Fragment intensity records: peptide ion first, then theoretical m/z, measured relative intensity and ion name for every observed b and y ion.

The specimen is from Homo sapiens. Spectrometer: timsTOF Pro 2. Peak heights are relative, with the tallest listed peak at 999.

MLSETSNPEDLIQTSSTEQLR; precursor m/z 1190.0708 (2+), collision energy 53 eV
<peaks>
[332.164,999] "b3"
[820.416,836] "y7"
[545.304,762] "y4"
[1616.813,703] "y14"
[921.464,688] "y8"
[461.206,629] "b4"
[649.286,629] "b6"
[416.262,599] "y3"
[763.329,562] "b7"
[1049.522,496] "y9"
[1390.717,488] "y12"
[733.384,385] "y6"
[1330.620,355] "b12"
[1162.606,340] "y10"
[989.424,326] "b9"
</peaks>

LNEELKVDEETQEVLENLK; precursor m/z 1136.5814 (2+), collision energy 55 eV
<peaks>
[727.398,999] "b6"
[1545.764,583] "y13"
[599.304,568] "b5"
[826.467,515] "b7"
[1331.669,424] "y11"
[1446.696,325] "y12"
[1070.536,303] "b9"
</peaks>

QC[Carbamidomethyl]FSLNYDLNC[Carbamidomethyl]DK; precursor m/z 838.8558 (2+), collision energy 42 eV
<peaks>
[422.170,999] "y3"
[927.388,791] "y7"
[1388.615,561] "y11"
[636.281,544] "b5"
[289.096,505] "b2"
[536.213,500] "y4"
[1041.431,443] "y8"
[764.324,382] "y6"
[436.165,354] "b3"
[649.297,275] "y5"
[1241.547,270] "y10"
</peaks>

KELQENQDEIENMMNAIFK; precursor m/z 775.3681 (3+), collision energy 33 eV
<peaks>
[557.754,999] "b9^2"
[735.839,894] "b12^2"
[854.426,834] "y7"
[968.469,828] "y8"
[294.181,806] "y2"
[407.265,767] "y3"
[435.719,718] "b7^2"
[614.296,679] "b10^2"
[870.432,679] "b7"
[478.302,607] "y4"
[959.419,579] "b16^2"
[801.359,568] "b13^2"
[371.229,541] "b3"
[723.386,475] "y6"
[985.458,464] "b8"
[592.345,447] "y5"
[484.738,441] "y8^2"
[678.818,420] "b11^2"
[427.717,403] "y7^2"
[499.287,381] "b4"
[1097.512,375] "y9"
[1582.724,370] "y13"
[742.373,364] "b6"
[1098.501,342] "y18^2"
[1210.596,320] "y10"
[1114.501,298] "b9"
[977.438,265] "y16^2"
[1089.496,226] "b18^2"
</peaks>

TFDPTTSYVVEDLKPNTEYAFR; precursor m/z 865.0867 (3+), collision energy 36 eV
<peaks>
[997.474,999] "y8"
[249.123,654] "b2"
[1067.029,542] "y18^2"
[364.150,524] "b3"
[840.933,524] "y14^2"
[1016.505,515] "y17^2"
[1173.068,506] "y20^2"
[922.465,488] "y15^2"
[750.330,470] "b7"
[741.865,448] "y12^2"
[791.399,421] "y13^2"
[563.288,381] "y9^2"
[663.298,327] "b6"
[1115.555,242] "y19^2"
[1125.569,229] "y9"
[786.378,170] "y6"
[913.394,148] "b8"
[965.981,40] "y16^2"
</peaks>

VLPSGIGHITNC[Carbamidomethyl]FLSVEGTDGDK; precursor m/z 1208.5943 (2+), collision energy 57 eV
<peaks>
[907.400,999] "y9"
[1509.788,868] "b14"
[624.372,783] "b7"
[434.188,764] "y4"
[721.300,738] "y7"
[1655.758,705] "y15"
[874.515,503] "b9"
[975.562,496] "b10"
[592.257,424] "y6"
[1020.484,307] "y10"
</peaks>

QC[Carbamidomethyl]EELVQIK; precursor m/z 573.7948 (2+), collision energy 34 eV
<peaks>
[600.408,999] "y5"
[729.451,978] "y6"
[858.493,779] "y7"
[1000.477,730] "b8"
[487.324,673] "y4"
[388.255,347] "y3"
[547.182,340] "b4"
</peaks>

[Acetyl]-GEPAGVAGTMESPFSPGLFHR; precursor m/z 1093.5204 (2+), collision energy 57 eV
<peaks>
[454.193,999] "b5"
[553.262,920] "b6"
[726.405,623] "y6"
[397.172,533] "b4"
[1144.590,515] "y10"
[813.437,454] "y7"
[913.408,406] "b10"
[1633.779,369] "y15"
[960.505,315] "y8"
[1057.558,248] "y9"
[624.299,230] "b7"
[572.330,212] "y4"
</peaks>

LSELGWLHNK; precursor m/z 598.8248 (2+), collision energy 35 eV
<peaks>
[754.399,999] "y6"
[799.435,912] "b7"
[511.299,872] "y4"
[500.271,744] "b5"
[201.123,724] "b2"
[330.166,637] "b3"
[1083.558,603] "y9"
[398.215,557] "y3"
[1050.537,429] "b9"
[867.484,409] "y7"
[686.351,329] "b6"
[996.526,309] "y8"
[697.378,221] "y5"
</peaks>

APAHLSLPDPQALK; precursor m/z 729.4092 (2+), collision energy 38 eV
<peaks>
[768.425,999] "y7"
[690.393,799] "b7"
[490.277,784] "b5"
[556.345,643] "y5"
[577.309,556] "b6"
[671.372,541] "y6"
[377.193,526] "b4"
[1289.721,502] "y12"
[881.509,478] "y8"
[902.473,453] "b9"
[1081.625,395] "y10"
[1198.621,336] "b12"
[968.541,312] "y9"
</peaks>

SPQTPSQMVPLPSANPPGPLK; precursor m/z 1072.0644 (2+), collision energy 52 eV
<peaks>
[313.151,999] "b3"
[722.420,760] "y7"
[1286.747,660] "y13"
[414.198,638] "b4"
[726.342,611] "b7"
[956.451,555] "b9"
[414.271,544] "y4"
[1417.787,411] "y14"
[977.541,383] "y10"
[857.382,344] "b8"
[1535.752,300] "b15"
[1187.678,283] "y12"
[511.324,200] "y5"
[1090.625,172] "y11"
[608.377,133] "y6"
</peaks>

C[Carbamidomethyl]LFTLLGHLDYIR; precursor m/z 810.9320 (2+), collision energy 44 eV
<peaks>
[873.458,999] "y7"
[679.377,576] "y5"
[421.190,496] "b3"
[451.266,448] "y3"
[635.322,399] "b5"
[816.436,395] "y6"
[566.293,378] "y4"
[274.122,371] "b2"
[942.487,333] "b8"
[288.203,316] "y2"
[1099.626,278] "y9"
[522.238,246] "b4"
[748.406,246] "b6"
[1055.571,229] "b9"
[1347.742,229] "y11"
[986.542,146] "y8"
[1200.674,118] "y10"
[1460.826,118] "y12"
</peaks>